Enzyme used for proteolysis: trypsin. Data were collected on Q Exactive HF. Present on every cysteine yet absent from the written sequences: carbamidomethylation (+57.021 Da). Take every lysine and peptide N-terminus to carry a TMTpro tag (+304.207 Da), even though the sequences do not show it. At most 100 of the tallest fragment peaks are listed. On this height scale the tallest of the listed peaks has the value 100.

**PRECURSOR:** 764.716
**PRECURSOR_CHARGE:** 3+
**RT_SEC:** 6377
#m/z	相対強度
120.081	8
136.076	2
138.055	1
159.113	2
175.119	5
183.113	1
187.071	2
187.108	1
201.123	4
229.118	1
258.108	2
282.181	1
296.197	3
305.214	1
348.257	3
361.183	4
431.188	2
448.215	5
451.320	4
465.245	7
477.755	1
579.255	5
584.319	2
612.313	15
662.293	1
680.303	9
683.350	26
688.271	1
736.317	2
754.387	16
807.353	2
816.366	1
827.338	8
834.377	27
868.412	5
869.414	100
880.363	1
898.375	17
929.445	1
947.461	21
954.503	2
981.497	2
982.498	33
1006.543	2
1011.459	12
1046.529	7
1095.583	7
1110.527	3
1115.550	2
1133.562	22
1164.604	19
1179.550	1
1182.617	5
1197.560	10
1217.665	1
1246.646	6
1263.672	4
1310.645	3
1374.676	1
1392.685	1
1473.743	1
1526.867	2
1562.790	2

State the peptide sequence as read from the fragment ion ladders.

Neutral precursor mass: 2291.126 Da, from m/z 764.716 at charge 3+.

The y ladder begins at 19.018 (water plus a proton) and is read from the C-terminus:
y1 175.119: +156.101 = R
y(n) 361.183: +186.064 = possibly W, or A + D, or E + G
y(n) 448.215: +87.032 = S
y(n) 579.255: +131.040 = M
y(n) 680.303: +101.048 = T
y(n) 827.338: +147.035 = M(+15.99)
y(n) 898.375: +71.037 = A
y(n) 1011.459: +113.084 = L/I
y(n) 1110.527: +99.068 = V
y(n) 1197.560: +87.033 = S
y(n) 1310.645: +113.085 = L/I
Last y ion to whole peptide (MH+): 981.49 = an unresolved gap

With a proton (1.007) as the starting point, the b ladder from the N-terminus reads:
b1 465.245: +464.238 = C(+57.02) with the terminal +304.21
b2 612.313: +147.068 = F
b3 683.350: +71.037 = A
b4 754.387: +71.037 = A
b5 869.414: +115.027 = D
b6 982.498: +113.084 = L/I
b7 1095.583: +113.085 = L/I
b8 1182.617: +87.034 = S

So far the sequence reads CFAADLLSVLAM(+15.99)TMS(186.064 Da)R, with masses in place of the unread parts. Read L as L or I.

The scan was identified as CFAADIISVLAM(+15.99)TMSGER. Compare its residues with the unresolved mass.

GE accounts for the 186.064 gap (calc. 186.064).
Peptide mass: 2291.128 Da (calculated).

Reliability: 99%
Interpreted peaks:
immonium F 120.08
int(SV-CO) 159.11
y1 175.12
int(IS-H2O) 183.11
int(AD) 187.07
int(SV) 187.11
int(IS) 201.12
int(DI) 229.12
int(AAD) 258.11
whole tag 305.21
y3 361.18
y4-NH3 431.19
y4 448.22
b1 465.25
y5 579.26
a2 584.32
b2 612.31
y6-H2O 662.29
y6 680.30
b3 683.35
b4 754.39
y7 827.34
y8-CH4SO 834.38
b5 869.41
y8-H2O 880.36
y8 898.38
y9-CH4SO 947.46
a6 954.50
b6 982.50
y9 1011.46
y10-CH4SO 1046.53
b7 1095.58
y10 1110.53
y11-CH4SO 1133.56
b8-H2O 1164.60
y11-H2O 1179.55
b8 1182.62
y11 1197.56
y12-CH4SO 1246.65
b9-H2O 1263.67
y12 1310.65